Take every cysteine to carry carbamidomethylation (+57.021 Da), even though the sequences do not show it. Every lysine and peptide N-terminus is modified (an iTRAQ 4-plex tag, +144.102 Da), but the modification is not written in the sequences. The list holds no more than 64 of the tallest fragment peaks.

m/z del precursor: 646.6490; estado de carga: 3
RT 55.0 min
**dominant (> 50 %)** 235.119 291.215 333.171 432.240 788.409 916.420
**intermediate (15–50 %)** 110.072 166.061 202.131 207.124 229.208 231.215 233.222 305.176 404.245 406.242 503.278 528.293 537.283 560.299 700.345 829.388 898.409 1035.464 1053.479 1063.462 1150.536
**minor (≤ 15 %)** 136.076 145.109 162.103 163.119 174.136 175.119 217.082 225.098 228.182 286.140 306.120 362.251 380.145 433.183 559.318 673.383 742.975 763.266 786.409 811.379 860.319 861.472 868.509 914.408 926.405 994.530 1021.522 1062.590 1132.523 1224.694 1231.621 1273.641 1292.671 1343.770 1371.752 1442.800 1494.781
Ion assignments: {"916.420": "y6", "788.409": "b7", "291.215": "y1", "235.119": "internal-PH", "432.240": "b3", "333.171": "b2", "560.299": "b5", "1053.479": "y7", "110.072": "imm H", "503.278": "b4", "1150.536": "y8", "700.345": "y4", "404.245": "a3", "537.283": "y3", "829.388": "y5", "1035.464": "y7-H2O", "406.242": "y2", "305.176": "a2", "202.131": "b1", "207.124": "internal-PH-CO", "898.409": "y6-H2O", "1132.523": "y8-H2O", "145.109": "cleaved tag", "673.383": "b6", "225.098": "internal-HS", "174.136": "a1", "811.379": "y5-H2O", "136.076": "imm Y", "217.082": "internal-SE", "286.140": "internal-GLD", "380.145": "internal-SEY"}
First choice: GMVAGLDPHSEYMDK - 99%
PTMs: only the fixed ones | Intensity explained: 76% | Bonds covered: 14 of 14 | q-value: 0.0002 | Precursor neutral mass: 1936.925 Da

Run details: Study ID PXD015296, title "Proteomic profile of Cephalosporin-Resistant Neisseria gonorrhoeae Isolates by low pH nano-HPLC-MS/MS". Sampled organism(s): Neisseria gonorrhoeae. Digestion enzyme: trypsin. Instrument = Q Exactive.